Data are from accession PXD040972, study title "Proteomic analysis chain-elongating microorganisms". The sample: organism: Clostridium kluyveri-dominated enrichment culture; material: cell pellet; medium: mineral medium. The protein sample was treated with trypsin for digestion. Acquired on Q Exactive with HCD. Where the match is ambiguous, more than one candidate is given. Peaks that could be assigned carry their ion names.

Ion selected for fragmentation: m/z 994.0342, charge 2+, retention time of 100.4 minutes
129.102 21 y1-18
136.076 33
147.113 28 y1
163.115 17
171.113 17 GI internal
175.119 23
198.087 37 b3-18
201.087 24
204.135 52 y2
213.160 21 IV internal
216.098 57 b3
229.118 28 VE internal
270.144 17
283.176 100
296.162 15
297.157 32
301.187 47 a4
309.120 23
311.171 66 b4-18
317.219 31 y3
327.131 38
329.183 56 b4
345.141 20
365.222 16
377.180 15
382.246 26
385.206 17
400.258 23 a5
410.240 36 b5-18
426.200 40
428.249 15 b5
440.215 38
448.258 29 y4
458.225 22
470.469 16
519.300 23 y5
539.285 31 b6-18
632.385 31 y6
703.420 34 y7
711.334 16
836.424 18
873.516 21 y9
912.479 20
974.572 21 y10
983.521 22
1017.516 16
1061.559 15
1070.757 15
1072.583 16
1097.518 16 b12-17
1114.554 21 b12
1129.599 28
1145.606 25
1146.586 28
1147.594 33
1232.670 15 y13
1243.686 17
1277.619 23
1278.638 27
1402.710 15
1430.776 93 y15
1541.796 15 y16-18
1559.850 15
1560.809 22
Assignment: GGTIVEPTSGNTGIALAMIGK 0.99
Theoretical neutral mass: 1986.0456 Da
Intensity explained: 50%
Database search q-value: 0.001
Neutral mass: 1986.054 Da